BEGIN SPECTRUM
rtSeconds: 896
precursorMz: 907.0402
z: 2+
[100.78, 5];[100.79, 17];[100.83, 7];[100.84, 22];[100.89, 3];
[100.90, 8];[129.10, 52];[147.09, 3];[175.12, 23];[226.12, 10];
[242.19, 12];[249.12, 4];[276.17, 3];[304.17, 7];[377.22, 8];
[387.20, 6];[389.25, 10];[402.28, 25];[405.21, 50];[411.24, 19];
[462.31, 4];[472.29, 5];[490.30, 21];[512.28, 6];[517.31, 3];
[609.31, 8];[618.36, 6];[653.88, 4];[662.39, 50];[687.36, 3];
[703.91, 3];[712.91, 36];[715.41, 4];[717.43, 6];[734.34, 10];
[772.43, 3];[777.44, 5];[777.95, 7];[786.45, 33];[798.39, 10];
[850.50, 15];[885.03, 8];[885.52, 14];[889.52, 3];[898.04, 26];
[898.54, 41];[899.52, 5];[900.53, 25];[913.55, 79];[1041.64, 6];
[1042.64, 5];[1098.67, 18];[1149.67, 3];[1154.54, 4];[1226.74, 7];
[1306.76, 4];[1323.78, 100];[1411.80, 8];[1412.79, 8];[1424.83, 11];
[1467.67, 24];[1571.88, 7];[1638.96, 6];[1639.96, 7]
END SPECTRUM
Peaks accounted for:
175.12	y1
402.28	y3
517.31	y4
618.36	y5
717.43	y6
913.55	y8
1041.64	y9
1098.67	y10
1323.78	y12
662.39	y12(2+)
1424.83	y13
712.91	y13(2+)
1571.88	y14
786.45	y14(2+)
850.50	y15(2+)
242.19	b2
389.25	b3
490.30	b4
715.41	b6
772.43	b7
900.53	b8
1411.80	b13
1638.96	b15
1306.76	y12-NH3
653.88	y12-NH3(2+)
703.91	y13-H2O(2+)
777.44	y14-H2O(2+)
472.29	b4-H2O
462.31	a4
898.04	parent-H2O(2+)
898.54	parent-NH3(2+)
226.12	int(PQ)
249.12	int(FT)
276.17	int(KF)
377.22	int(KFT)
411.24	int(PQGK)
1412.79	b13 isotope
1639.96	b15 isotope
Sequence: IKFTPQGKPVVTDVKR (99%)
Chemical formula: C83H141N23O22; Calculated mass: 1812.0622 Da; Error: +2.0 ppm; Bond coverage: 12 of 15; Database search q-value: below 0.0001; Source protein: Small ribosomal subunit protein uS8 (rpsH, B2UQM4); Location: 65-80; Neutral mass: 1812.066 Da; Order taken from the database: P5-Q6, P9-V10, V14-K15

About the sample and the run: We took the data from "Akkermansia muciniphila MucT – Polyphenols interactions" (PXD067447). Sample source (organism): Akkermansia muciniphila ATCC BAA-835. The proteins had been digested by trypsin. Mass spectrometer: Orbitrap Exploris 480. Fragmentation method: HCD.